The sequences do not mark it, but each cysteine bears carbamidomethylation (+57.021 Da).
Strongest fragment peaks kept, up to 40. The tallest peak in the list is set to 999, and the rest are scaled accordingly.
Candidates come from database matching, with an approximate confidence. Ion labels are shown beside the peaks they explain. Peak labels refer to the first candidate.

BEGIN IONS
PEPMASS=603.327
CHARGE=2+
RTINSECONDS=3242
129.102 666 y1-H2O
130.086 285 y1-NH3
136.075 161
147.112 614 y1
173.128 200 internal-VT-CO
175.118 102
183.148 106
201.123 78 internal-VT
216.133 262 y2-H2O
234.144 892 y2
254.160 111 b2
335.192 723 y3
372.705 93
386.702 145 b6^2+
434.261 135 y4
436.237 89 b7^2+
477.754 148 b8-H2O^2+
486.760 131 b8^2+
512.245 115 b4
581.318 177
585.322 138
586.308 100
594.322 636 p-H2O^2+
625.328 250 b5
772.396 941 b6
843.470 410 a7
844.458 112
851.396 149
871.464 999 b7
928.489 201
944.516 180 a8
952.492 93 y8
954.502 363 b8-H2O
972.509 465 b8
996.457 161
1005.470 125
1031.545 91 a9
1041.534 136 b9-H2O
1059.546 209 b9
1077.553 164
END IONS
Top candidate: PREELFVTSK
Confidence: near certain
Chemical formula: C54H88N14O17
Monoisotopic mass: 1204.6452 Da
Bonds covered: 7 of 9
Species: Cricetulus griseus
Neutral mass: 1204.639 Da
Termini: one end was not made by the enzyme
Stretches of unproven order: P1-R2

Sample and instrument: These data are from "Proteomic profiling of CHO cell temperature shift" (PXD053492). Material from Cricetulus griseus was analysed. Conditions of this sample: strain: CHO-K1 (monoclonal antibody producing); material: cells; medium: SFM-II; treatment: temperature shift to 31 °C. Digestion was done with trypsin. These are HCD spectra acquired on Orbitrap Eclipse.